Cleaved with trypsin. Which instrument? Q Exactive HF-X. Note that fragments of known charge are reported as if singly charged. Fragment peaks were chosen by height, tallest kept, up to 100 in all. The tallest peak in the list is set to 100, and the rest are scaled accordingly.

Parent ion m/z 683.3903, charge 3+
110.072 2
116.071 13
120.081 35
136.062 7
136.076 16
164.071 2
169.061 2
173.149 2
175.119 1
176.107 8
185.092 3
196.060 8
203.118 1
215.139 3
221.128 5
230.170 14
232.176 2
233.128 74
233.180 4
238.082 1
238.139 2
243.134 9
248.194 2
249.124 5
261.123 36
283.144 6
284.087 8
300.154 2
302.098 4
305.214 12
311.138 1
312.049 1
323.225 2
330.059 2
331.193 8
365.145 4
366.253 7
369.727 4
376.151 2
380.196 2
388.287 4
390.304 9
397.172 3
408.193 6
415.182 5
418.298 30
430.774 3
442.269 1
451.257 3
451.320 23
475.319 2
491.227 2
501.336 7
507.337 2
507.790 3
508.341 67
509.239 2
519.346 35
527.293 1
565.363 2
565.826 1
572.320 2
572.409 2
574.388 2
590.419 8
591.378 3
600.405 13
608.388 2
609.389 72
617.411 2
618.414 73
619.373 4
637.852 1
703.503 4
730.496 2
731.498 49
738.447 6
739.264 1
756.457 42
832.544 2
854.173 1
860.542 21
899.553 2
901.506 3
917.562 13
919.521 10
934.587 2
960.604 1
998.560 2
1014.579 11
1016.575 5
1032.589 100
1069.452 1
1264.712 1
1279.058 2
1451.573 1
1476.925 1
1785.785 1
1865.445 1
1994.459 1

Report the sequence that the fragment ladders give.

For precursor m/z 683.3903 and charge 3+: neutral mass 2047.149 Da.

From the C-terminus, the y series, with water plus one proton (19.018) as its origin:
y1 451.320: +432.302 = K(+304.21)
y2 508.341: +57.021 = G
y3 609.389: +101.048 = T
y4 756.457: +147.068 = F
y5 919.521: +163.064 = Y
y6 1016.575: +97.054 = P
Delta mass, final y ion to intact peptide (MH+): 1031.58 = a gap of unknown composition

The b series goes from the N-terminus, and its starting value is a proton (1.007):
b1 418.298: +417.291 = L/I with the terminal +304.21
b2 519.346: +101.048 = T
b3 618.414: +99.068 = V
b4 731.498: +113.084 = L/I
b5 860.542: +129.044 = E
b6 917.562: +57.020 = G
b7 1032.589: +115.027 = D

This spectrum was matched to [+304.2071]-LTVLEGDPYFTGK[+304.2071], which has a computed mass of 2047.149 Da. Caveat: nothing in these steps tells L from I.

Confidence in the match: very strong, 99%
Annotation: y1 451.320 | y2 508.341 | y3 609.389 | y4 756.457 | y5 919.521 | y6 1016.575 | b1 418.298 | b2 519.346 | b3 618.414 | b4 731.498 | b5 860.542 | b6 917.562 | b7 1032.589 | y3-H2O 591.378 | y4-H2O 738.447 | y4-H2O²⁺ 369.727 | y5-H2O 901.506 | y5-H2O²⁺ 451.257 | y6-H2O 998.560 | b2-H2O 501.336 | b3-H2O 600.405 | b6-H2O 899.553 | b7-H2O 1014.579 | a1 390.304 | a3 590.419 | a4 703.503 | a5 832.544 | LE-CO internal 215.139 | FT-CO internal 221.128 | PY-CO internal 233.128 | LE internal 243.134 | FT internal 249.124 | PY internal 261.123 | YF-CO internal 283.144 | EGD-H2O internal 284.087 | LEG internal 300.154 | EGD internal 302.098 | YF internal 311.138 | DPY internal 376.151 | PYF internal 408.193 | LEGD internal 415.182 | PYFT internal 509.239 | imm F 120.081 | imm Y 136.076 | tag ion 305.214